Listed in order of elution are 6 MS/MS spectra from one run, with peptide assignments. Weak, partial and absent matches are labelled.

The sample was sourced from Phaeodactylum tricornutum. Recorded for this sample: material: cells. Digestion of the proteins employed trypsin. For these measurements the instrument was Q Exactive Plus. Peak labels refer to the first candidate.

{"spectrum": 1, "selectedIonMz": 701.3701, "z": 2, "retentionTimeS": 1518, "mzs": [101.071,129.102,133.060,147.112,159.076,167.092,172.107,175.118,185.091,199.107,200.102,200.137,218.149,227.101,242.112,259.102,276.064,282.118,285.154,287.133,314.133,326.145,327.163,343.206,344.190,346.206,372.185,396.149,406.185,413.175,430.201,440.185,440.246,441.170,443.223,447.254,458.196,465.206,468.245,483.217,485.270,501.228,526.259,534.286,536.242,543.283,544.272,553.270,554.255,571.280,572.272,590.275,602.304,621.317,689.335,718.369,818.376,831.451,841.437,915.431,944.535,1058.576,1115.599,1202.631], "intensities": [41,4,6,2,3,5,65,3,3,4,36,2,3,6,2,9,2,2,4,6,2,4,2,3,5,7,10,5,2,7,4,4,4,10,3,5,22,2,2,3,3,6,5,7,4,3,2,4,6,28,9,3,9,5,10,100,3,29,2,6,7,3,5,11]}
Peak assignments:
ion	m/z
y1	147.11
y2	218.15
y4	346.21
y5	447.25
y6	534.29
y7	621.32
y8	718.37
y9	831.45
y10	944.54
y11	1058.58
y12	1115.60
y13	1202.63
b2	200.10
b3	287.13
b5	458.20
b6	571.28
y1-H2O	129.10
y2-H2O	200.14
b4-H2O	326.15
b5-H2O	440.19
b5-NH3	441.17
b6-H2O	553.27
b6-NH3	554.26
a1	101.07
a2	172.11
a5	430.20
a6	543.28
int. AS	159.08
int. PS	185.09
int. SGN	259.10
int. GNI	285.15
int. SGNI	372.19
int. PSSTGA	501.23
First choice: [+57.0215]-AASGNIIPSSTGAAK
Certainty: 0.60
Other possibilities: none of these, probability 0.40

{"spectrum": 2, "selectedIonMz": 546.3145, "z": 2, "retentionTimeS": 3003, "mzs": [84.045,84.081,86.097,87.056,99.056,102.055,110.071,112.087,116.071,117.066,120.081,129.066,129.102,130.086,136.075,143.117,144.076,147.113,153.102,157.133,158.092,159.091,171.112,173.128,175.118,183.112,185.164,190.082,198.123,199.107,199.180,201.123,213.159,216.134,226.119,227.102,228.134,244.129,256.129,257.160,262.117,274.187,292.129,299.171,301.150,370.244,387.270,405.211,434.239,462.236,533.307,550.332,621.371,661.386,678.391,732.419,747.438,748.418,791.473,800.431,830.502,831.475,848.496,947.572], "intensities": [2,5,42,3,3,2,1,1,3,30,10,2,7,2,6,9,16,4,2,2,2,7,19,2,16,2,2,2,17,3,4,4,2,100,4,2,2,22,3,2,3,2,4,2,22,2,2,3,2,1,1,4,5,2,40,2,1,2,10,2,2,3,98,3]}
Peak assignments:
ion	m/z
y1	175.12
y2	274.19
y3	387.27
y4	550.33
y5	621.37
y6	678.39
y7	791.47
y8	848.50
y9	947.57
b2	244.13
b3	301.15
y1-NH3	158.09
y2-NH3	257.16
y3-NH3	370.24
y4-NH3	533.31
y8-NH3	831.48
b2-H2O	226.12
b8-H2O	800.43
a1	117.07
a2	216.13
int. GA	129.07
int. GI-CO	143.12
int. GI	171.11
int. LV-CO	185.16
int. LV	213.16
int. GIG	228.13
int. GAY	292.13
int. GIGA	299.17
int. IGAY	405.21
immonium L/I	86.10
immonium R-NH3	112.09
immonium Y	136.08
First choice: [+43.0058]-TVGIGAYLVR
Certainty: 0.85
Other possibilities: none of these, probability 0.15
Theoretical neutral mass: 1090.6135 Da
Bond coverage: 9 of 9
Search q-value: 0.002
Protein match: Biotin carboxylase (ACC2, B7GEB5)
Order taken from the database: none

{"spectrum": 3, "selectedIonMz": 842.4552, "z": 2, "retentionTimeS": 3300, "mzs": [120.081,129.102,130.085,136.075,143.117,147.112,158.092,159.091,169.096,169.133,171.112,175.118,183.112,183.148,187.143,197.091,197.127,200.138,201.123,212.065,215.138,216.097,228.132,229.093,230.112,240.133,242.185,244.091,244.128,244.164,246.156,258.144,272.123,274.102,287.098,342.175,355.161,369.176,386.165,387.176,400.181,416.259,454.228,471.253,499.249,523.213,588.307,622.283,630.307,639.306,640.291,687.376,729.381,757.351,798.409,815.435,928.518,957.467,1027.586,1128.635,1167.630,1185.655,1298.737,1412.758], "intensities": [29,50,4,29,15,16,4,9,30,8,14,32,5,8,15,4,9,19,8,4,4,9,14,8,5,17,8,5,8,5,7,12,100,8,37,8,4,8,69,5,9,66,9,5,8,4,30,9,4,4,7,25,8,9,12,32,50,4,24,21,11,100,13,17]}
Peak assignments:
ion	m/z
y1	175.12
y2	246.16
y4	416.26
y6	588.31
y7	687.38
y8	815.44
y9	928.52
y10	1027.59
y11	1128.64
y12	1185.66
y13	1298.74
b2	272.12
b3	386.17
b4	499.25
y1-NH3	158.09
y8-NH3	798.41
b6-H2O	639.31
b6-NH3	640.29
a1	129.10
a2	244.13
a4	471.25
int. IG-CO	143.12
int. IG	171.11
int. TV-H2O	183.11
int. NI-CO	200.14
int. TV	201.12
int. NI	228.13
int. GTV-H2O	240.13
int. GTV	258.14
int. DNIG	400.18
First choice: [+57.0215]-VDNIGTVLQVGDGIAR
Certainty: 0.50
Other possibilities: VD[+57.0215]NIGTVLQVGDGIAR, probability 0.25; none of these, probability 0.25
Same sequence; the site is what is uncertain.

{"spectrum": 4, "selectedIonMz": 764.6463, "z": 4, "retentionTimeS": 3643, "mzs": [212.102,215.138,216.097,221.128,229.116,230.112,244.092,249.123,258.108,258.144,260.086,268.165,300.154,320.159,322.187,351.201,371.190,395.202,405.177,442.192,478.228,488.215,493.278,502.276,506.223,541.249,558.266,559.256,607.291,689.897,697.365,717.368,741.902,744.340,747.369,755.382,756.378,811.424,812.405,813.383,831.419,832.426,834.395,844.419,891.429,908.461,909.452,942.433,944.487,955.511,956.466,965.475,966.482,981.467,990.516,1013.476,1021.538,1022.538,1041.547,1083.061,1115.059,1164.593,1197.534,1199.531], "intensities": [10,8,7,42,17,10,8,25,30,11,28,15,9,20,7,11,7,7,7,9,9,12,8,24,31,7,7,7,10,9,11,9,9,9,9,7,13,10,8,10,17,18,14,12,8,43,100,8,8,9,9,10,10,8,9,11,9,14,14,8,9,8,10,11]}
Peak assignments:
ion	m/z
y5	607.29
y6	744.34
y17 2+	990.52
y22 3+	832.43
b3	260.09
b6-H2O	541.25
First choice: SGDVSLPAVM[+15.9949]TAPLRPDIVQFVHTNMNK picked at isotope +2
Certainty: 0.55
Other possibilities: none of these, probability 0.45

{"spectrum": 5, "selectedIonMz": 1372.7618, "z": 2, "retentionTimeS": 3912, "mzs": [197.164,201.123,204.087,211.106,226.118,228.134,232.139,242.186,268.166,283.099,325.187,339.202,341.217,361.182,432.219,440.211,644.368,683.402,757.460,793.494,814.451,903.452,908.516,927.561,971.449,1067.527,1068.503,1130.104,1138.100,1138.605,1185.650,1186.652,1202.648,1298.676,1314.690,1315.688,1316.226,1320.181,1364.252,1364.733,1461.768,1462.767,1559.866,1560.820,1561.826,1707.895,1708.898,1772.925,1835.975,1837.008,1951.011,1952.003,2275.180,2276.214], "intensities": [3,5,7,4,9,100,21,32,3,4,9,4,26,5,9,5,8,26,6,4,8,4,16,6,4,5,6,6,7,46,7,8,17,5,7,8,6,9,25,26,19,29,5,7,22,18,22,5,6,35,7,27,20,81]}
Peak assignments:
ion	m/z
y2	232.14
y3	361.18
y4	432.22
y6	644.37
y7	757.46
y9	927.56
y12	1185.65
y13	1314.69
y14	1461.77
y15	1560.82
y16	1707.90
y17	1835.98
y18	1951.01
y21	2275.18
y21 2+	1138.10
b2	228.13
b3	341.22
b7	793.49
b8	908.52
b2-NH3	211.11
b14-H2O 2+	814.45
int. PQV	325.19
int. PQVD	440.21
y21 2+ isotope	1138.61
y12 isotope	1186.65
y13 isotope	1315.69
y14 isotope	1462.77
y15 isotope	1561.83
y16 isotope	1708.90
y18 isotope	1952.00
First choice: INIKPQVDKFVFESGNGIIVLAEGR picked at isotope +1
Certainty: 0.98
Theoretical neutral mass: 2742.5068 Da
Bond coverage: 16 of 24
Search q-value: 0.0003
Protein match: Adenosylhomocysteinase (PHATRDRAFT_18319, B7FT14)
Order taken from the database: I1-N2, P5-V7, S14-N16, G17-I18, V20-L21, G24-R25

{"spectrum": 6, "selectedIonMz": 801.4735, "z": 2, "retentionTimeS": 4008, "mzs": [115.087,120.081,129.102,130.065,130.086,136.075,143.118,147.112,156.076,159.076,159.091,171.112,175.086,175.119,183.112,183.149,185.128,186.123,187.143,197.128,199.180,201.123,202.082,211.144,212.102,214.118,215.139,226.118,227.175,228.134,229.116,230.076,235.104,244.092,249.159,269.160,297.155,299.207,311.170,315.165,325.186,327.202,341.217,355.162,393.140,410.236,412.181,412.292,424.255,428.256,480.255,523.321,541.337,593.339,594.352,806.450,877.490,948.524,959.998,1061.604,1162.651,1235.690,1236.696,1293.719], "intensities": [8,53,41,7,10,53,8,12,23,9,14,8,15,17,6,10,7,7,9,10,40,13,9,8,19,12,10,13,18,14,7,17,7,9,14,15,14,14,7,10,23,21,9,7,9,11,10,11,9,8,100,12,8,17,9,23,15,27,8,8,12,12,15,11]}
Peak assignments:
ion	m/z
y1	156.08
y2	269.16
y4	480.26
y5	593.34
y8	806.45
y9	877.49
y10	948.52
y11	1061.60
y12	1162.65
b2	227.18
b4	341.22
b6	541.34
b6-H2O	523.32
a2	199.18
int. GGV	214.12
int. LGG	228.13
int. GGVT	315.17
int. LPN	325.19
int. LGGV	327.20
int. VLPN	424.26
First choice: LLGGVTIAAGGVLPNIH
Certainty: 0.99
Theoretical neutral mass: 1600.9301 Da
Bond coverage: 11 of 16
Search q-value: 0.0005
Protein match: Histone H2A (PTTT1_LOCUS54845, A0A8J9X9J9)
Order taken from the database: G10-V12, P14-N15